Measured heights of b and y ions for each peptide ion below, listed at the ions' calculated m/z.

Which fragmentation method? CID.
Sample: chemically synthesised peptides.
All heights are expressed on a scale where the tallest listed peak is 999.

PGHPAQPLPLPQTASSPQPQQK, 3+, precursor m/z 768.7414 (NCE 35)
275.17 21 y2+
343.17 42 b7++
363.20 42 y6++
389.19 21 b4+
399.72 62 b8++
406.72 42 y7++
448.24 62 b9++
450.23 21 y8++
460.23 62 b5+
485.75 21 y9++
500.28 395 y4+
504.78 146 b10++
536.28 42 y10++
553.31 21 b11++
588.29 166 b6+
600.30 42 y11++
617.34 187 b12++
628.34 62 y5+
648.83 999 y12++
667.86 312 b13++
685.34 104 b7+
703.38 312 b14++
705.37 125 y13++
725.39 687 y6+
746.90 312 b15++
753.90 229 y14++
790.41 354 b16++
798.43 312 b8+
810.44 42 y15++
812.43 229 y7+
838.94 42 b17++
858.97 270 y16++
895.48 83 b9+
899.46 479 y8+
902.97 770 b18++
923.00 83 y17++
951.50 42 b19++
958.52 21 y18++
970.50 166 y9+
1007.04 83 y19++
1008.56 749 b10+
1015.53 125 b20++
1071.54 208 y10+
1075.57 42 y20++
1079.56 229 b21++
1104.08 42 y21++
1199.60 21 y11+
1233.67 21 b12+
1296.65 125 y12+
1506.79 21 y14+

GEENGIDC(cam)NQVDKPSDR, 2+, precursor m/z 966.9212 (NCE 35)
377.18 30 y3+
430.16 20 b4+
474.23 799 y4+
487.18 20 b5+
529.76 20 y9++
600.26 30 b6+
602.33 999 y5+
609.78 70 y10++
667.29 50 y11++
715.29 130 b7+
717.35 300 y6+
723.84 30 y12++
752.35 180 y13++
809.37 290 y14++
816.42 160 y7+
873.89 360 y15++
875.32 50 b8+
879.87 10 b16++
938.41 20 y16++
944.48 100 y8+
989.36 20 b9+
1058.52 120 y9+
1117.42 80 b10+
1216.49 80 b11+
1218.55 579 y10+
1331.52 470 b12+
1333.58 300 y11+
1446.66 30 y12+
1459.61 200 b13+
1503.69 20 y13+
1617.73 10 y14+
1758.72 170 b16+

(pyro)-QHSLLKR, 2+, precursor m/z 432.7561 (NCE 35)
175.12 430 y1+
225.11 10 b4++
249.10 819 b2+
265.19 10 y4++
303.21 679 y2+
308.71 50 y5++
336.13 569 b3+
345.70 30 b6++
377.24 70 y6++
416.30 999 y3+
449.21 509 b4+
529.38 420 y4+
562.30 330 b5+
616.41 959 y5+
690.39 60 b6+